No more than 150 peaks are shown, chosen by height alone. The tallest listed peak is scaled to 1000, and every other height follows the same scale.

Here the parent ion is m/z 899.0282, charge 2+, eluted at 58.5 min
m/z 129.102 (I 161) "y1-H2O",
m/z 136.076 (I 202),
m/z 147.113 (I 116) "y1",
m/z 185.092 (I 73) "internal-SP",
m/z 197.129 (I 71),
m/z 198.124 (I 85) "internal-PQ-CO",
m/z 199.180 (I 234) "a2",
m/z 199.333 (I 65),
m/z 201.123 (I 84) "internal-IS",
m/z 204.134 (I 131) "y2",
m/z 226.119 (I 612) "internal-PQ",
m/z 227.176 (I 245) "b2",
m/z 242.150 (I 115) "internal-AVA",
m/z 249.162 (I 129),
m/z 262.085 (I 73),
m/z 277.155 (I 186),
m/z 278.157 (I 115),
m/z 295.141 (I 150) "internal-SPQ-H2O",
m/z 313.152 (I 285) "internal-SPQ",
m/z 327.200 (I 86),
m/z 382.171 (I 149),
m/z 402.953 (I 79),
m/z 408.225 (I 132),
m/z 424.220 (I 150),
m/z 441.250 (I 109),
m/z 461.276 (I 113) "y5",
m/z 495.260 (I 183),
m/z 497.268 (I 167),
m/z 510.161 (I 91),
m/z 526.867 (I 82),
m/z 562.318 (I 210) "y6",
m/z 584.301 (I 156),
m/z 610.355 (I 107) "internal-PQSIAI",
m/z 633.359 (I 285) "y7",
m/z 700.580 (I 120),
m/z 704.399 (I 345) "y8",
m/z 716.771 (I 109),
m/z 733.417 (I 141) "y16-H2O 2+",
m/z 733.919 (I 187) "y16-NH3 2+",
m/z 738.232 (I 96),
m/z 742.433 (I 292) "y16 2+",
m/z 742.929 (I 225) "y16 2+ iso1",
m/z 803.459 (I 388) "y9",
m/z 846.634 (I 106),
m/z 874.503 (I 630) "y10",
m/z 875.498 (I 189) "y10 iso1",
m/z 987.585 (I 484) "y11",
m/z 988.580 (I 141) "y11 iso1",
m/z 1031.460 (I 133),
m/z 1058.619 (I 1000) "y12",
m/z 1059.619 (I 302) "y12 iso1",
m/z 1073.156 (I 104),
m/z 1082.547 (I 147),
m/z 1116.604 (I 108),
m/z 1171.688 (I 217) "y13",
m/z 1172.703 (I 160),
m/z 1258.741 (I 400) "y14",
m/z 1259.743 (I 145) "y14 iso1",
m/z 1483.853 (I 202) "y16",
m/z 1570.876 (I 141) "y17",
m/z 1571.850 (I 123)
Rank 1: IISPQSIAIAVAATGTVGK 0.99
PTMs: none | Error: +0.6 ppm | Cleavages seen: 14 of 18 | Source protein: L-lactate permease (ANACAC_01343, B0MCQ1) | Position in protein: 467-485 | Organism: Anaerostipes caccae | Observed mass: 1796.042 Da

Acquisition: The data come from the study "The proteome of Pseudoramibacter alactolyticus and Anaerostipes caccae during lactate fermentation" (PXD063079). Species in the dataset: Anaerostipes caccae and Pseudoramibacter alactolyticus. Recorded for this sample: material: cells; time: mid-exponential phase. For digestion, trypsin was used. Fragmentation was carried out by HCD, with Q Exactive as the instrument.